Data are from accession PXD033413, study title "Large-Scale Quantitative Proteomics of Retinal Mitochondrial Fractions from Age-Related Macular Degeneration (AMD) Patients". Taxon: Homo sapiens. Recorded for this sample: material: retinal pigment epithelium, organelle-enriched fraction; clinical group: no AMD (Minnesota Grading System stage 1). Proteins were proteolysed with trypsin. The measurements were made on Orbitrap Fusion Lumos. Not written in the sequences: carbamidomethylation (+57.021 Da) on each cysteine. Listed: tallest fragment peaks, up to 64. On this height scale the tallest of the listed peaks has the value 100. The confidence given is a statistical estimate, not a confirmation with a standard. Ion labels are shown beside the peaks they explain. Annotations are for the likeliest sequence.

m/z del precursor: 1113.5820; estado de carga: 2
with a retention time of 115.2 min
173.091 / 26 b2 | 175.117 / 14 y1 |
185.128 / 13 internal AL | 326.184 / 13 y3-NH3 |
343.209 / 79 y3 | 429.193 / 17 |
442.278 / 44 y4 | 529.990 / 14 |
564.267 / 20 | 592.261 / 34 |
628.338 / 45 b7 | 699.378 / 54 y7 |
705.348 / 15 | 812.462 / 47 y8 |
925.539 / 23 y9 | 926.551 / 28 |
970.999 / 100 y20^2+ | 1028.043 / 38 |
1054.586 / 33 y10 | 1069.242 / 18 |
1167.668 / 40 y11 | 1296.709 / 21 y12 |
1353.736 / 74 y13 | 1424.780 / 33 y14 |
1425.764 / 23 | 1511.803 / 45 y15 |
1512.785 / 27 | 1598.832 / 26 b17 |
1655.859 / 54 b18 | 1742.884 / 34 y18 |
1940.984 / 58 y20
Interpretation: TALPTSGSSAGELELLAGEVPAR
Estimated confidence: 0.99
Molecular formula: C95H160N26O35; Calculated monoisotopic mass: 2225.1539 Da; Precursor error: -2.0 ppm; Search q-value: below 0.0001; Taxon: Homo sapiens